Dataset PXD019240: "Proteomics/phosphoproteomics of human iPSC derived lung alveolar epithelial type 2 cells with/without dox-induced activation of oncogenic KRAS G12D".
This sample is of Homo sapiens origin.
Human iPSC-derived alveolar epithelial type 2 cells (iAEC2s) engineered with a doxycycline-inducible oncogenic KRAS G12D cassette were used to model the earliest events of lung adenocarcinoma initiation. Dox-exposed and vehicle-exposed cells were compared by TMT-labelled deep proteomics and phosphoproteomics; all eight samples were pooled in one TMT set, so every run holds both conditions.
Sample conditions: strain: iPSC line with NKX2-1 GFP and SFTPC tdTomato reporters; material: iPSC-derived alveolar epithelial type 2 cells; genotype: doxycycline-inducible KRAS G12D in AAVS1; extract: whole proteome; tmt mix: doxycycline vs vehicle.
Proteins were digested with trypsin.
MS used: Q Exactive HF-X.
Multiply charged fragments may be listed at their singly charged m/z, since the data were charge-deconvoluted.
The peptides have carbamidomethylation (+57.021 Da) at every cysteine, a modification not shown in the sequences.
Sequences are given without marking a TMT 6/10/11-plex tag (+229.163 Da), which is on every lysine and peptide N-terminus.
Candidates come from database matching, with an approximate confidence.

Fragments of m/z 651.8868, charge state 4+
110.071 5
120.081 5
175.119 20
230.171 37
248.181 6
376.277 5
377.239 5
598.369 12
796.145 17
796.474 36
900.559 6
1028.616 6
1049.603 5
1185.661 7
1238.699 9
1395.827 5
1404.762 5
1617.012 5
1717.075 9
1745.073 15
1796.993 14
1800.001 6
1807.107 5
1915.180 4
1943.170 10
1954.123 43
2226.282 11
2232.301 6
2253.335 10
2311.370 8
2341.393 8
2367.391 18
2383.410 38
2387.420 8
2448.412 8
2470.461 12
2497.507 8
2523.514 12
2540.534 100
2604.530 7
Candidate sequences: {"FTNM[+15.9949]LKNKQPTPVNIR": "90%"}
Modifications: oxidation on M4
Formula: C108[13C]12H201N28[15N]3O30S
Precursor error: -0.3 ppm
Intensity explained: 30%
Cleavages seen: 5 of 15
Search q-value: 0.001
Source protein: Chromatin target of PRMT1 protein (CHTOP, Q9Y3Y2)
Position in protein: 23-38
Organism: Homo sapiens
Stretches of unproven order: T2-K6, N7-Q9, P10-T11, P12-I15
Peak assignments: y1 +R = 175.119, y5 = 598.369, y7 +PT = 796.474, y10 +NKQ = 1395.827, b1 +F = 377.239, b8-CH4SO = 1617.012, b9-CH4SO = 1745.073, b11-CH4SO = 1943.170, b14-CH4SO = 2253.335, p = 2604.530, immonium F = 120.081, intact tag = 230.171